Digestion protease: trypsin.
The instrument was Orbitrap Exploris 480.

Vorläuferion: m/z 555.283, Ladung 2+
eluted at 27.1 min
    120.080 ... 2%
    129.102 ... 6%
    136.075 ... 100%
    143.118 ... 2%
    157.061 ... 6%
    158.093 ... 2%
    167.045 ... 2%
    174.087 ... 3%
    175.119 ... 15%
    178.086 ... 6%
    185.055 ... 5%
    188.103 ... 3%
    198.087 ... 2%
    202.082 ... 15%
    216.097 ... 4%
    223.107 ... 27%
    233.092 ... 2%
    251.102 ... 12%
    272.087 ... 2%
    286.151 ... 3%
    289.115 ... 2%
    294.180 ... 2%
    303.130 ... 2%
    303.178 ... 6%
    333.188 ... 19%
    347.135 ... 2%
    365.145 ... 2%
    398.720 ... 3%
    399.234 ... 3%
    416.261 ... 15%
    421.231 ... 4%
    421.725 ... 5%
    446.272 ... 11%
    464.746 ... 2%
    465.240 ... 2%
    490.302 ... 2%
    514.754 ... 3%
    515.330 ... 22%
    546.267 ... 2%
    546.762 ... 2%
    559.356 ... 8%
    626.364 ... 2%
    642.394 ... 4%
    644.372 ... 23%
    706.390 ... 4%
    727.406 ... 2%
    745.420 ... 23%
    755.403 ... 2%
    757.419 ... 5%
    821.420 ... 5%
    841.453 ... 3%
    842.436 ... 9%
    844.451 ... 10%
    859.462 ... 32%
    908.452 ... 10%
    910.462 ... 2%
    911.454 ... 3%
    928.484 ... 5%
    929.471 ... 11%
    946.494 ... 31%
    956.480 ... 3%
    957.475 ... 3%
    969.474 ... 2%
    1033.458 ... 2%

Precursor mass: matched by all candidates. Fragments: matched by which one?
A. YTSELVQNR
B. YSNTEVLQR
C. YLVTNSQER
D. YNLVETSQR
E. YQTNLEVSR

B fits best.

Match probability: 0.99
Annotation: 136.075 is imm(Y), 158.093 is y1-NH3, 175.119 is y1, 188.103 is int. NT-CO, 198.087 is int. NT-H2O, 216.097 is int. NT, 223.107 is a2, 233.092 is b2-H2O, 251.102 is b2, 286.151 is y2-NH3, 303.130 is int. SNT, 303.178 is y2, 347.135 is b3-H2O, 365.145 is b3, 399.234 is y3-NH3, 416.261 is y3, 421.231 is y7-H2O^2, 421.725 is y7-NH3^2, 464.746 is y8-H2O^2, 465.240 is y8-NH3^2, 515.330 is y4, 626.364 is y5-H2O, 644.372 is y5, 727.406 is y6-H2O, 745.420 is y6, 841.453 is y7-H2O, 842.436 is y7-NH3, 859.462 is y7, 928.484 is y8-H2O, 929.471 is y8-NH3, 946.494 is y8
Further peaks fit a co-eluting peptide: SNSDM[+15.9949]LIGTR/2 at m/z 555.27, with 202.082 is b2, 289.115 is b3, 333.188 is y3, 446.272 is y4, 559.356 is y5, 706.390 is y6, 821.420 is y7, 908.452 is y8